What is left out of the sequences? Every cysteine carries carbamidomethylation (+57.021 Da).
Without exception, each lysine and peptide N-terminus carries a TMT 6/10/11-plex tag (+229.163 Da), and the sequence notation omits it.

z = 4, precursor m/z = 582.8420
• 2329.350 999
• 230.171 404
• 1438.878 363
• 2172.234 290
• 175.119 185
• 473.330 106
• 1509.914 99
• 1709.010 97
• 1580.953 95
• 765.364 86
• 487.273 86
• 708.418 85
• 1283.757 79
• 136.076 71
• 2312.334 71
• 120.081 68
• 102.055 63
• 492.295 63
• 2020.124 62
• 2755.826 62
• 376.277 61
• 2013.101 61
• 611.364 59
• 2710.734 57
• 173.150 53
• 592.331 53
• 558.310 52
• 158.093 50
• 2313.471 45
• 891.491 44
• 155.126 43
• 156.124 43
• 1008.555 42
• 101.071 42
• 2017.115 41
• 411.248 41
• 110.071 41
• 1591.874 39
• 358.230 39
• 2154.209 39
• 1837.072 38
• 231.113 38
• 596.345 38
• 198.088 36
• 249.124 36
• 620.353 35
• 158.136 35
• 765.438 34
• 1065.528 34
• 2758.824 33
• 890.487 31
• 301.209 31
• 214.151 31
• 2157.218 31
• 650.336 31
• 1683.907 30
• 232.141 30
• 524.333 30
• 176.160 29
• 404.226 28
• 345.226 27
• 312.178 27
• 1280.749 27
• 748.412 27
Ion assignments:
* 175.12 = y1 +R
* 232.14 = y2 +G
* 345.23 = y3 +L
* 492.30 = y4 +F
* 620.35 = y5 +Q
* 748.41 = y6 +Q
* 890.49 = y8 +AA
* 1438.88 = b6
* 1509.91 = b7 +A
* 1580.95 = b8 +A
* 1709.01 = b9 +Q
* 1837.07 = b10 +Q
* 158.09 = y1-NH3
* 101.07 = Q immonium
* 110.07 = H immonium
* 120.08 = F immonium
* 230.17 = intact tag
Rank 1: HKKNQDAAQQFLGR
Reliability: 99%
Modified residues: only the fixed ones | Molecular formula: C94[13C]12H173N28[15N]3O27 | Theoretical neutral mass: 2327.3431 Da | Intensity explained: 33% | Protein match: Spectrin beta chain, non-erythrocytic 2 (SPTBN2, O15020) | Location: 1260-1273 | Order not shown by the fragments: H1-D6

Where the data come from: Sample origin: Homo sapiens. Proteolysis was carried out with trypsin. MS/MS acquired on Q Exactive HF-X. Fragment m/z values are singly charged equivalents where a charge could be assigned, and as recorded otherwise.